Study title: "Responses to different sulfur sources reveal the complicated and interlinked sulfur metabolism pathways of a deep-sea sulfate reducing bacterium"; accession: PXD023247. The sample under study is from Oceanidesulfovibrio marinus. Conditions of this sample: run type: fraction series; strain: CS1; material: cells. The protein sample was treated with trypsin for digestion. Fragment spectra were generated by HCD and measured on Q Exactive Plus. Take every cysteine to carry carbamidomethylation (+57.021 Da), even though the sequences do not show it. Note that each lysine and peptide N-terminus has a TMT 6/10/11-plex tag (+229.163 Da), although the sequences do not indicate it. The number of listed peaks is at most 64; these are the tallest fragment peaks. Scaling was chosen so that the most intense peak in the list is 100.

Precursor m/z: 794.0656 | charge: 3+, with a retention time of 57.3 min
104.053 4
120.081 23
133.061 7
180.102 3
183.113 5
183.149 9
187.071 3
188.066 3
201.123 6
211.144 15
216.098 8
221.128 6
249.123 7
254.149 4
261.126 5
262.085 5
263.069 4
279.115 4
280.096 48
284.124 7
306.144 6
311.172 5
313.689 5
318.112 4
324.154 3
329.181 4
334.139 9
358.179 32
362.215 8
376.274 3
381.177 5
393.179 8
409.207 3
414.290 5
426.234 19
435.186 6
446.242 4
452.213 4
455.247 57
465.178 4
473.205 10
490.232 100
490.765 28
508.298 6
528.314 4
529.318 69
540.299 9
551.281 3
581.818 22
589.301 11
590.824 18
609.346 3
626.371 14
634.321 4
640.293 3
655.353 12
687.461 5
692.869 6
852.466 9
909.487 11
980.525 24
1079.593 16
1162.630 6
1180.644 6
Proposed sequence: AIDPPEGAVTFGEMFVPLM(ox)N - secure
Elemental formula: C105[13C]4H167N22[15N]O32S2
Precursor mass error: +2.4 ppm
Intensity explained: 72%
Bond coverage: 13 of 19
Specificity: one end was not made by the enzyme
Stretches of unproven order: A1-I2, P5-E6, F11-F15
Peak assignments: 104.05 imm(M), 120.08 imm(F), 133.06 y1, 183.11 internal VT-H2O, 183.15 internal PL-CO, 187.07 internal EG, 201.12 internal VT, 211.14 internal PL, 216.10 y2-CH4SO, 221.13 internal TF-CO, 249.12 internal TF, 261.13 internal LM(ox), 262.09 y2-H2O, 263.07 y2-NH3, 279.12 internal MF, 280.10 y2, 284.12 internal PEG, 306.14 internal TFG, 318.11 internal GEM, 324.15 internal PPE, 329.18 y3-CH4SO, 334.14 internal FGE, 358.18 internal PLM(ox), 381.18 internal PPEG, 393.18 y3, 414.29 b2, 426.23 y4-CH4SO, 435.19 internal TFGE, 452.21 internal PPEGA, 465.18 internal FGEM, 473.21 y4-NH3, 490.23 y4, 529.32 b3, 551.28 internal PPEGAV, 589.30 y5, 626.37 b4, 852.47 b6, 909.49 b7, 980.53 b8, 1079.59 b9, 1162.63 b10-H2O, 1180.64 b10